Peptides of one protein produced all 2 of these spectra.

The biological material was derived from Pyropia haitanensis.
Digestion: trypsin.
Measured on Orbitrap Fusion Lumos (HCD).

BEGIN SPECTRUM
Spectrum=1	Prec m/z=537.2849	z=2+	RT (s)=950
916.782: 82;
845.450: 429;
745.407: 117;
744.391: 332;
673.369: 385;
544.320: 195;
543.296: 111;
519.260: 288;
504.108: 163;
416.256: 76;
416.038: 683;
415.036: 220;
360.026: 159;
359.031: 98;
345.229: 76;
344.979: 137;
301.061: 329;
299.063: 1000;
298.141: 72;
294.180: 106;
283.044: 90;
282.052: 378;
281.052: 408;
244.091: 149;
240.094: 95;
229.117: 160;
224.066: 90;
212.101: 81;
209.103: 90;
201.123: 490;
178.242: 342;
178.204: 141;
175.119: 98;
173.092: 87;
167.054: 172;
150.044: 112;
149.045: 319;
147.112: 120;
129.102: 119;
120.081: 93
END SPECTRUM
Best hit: DLTAEQAAVR (0.99)
Interpreted peaks: y_1 175.12, a_2 201.12, b_2 229.12, y_3 345.23, y_4 416.26, y_5 544.32, y_6 673.37, y_7 744.39, y_8 845.45

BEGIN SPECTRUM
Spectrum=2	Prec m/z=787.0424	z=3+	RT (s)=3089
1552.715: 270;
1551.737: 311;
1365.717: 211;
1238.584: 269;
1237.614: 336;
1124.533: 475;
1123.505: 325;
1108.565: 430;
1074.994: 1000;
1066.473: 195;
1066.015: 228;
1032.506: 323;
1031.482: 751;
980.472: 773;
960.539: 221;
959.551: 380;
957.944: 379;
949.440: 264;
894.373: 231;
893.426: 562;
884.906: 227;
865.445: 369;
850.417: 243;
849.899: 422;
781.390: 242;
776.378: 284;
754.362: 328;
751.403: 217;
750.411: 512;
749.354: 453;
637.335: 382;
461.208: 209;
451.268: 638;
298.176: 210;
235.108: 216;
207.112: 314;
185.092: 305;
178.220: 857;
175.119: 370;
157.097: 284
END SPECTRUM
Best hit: IPSFESFGEQEKDDLADIYR (0.99)
Interpreted peaks: internal PS-CO 157.10, y_1 175.12, internal PS 185.09, internal SF-CO 207.11, internal SF 235.11, b_3 298.18, y_3 451.27, internal PSFE 461.21, y_5 637.34, y_19^3 749.35, y_6 750.41, y_13^2 776.38, y_14^2 849.90, y_7 865.45, y_15-NH3^2 884.91, y_15^2 893.43, y_16-NH3^2 949.44, y_16^2 957.94, y_8 980.47, y_17^2 1031.48, y_18-NH3^2 1066.47, y_18^2 1074.99, y_9 1108.57, y_19^2 1123.51, y_10 1237.61, y_13 1551.74

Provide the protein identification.
UDP-glucose--hexose-1-phosphate uridylyltransferase (A0A1J0I8V0).

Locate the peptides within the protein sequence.
IPSFESFGEQEKDDLADIYR (252-271), DLTAEQAAVR (336-345).

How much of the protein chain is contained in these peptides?
That is 30 of 364 residues, so 8%.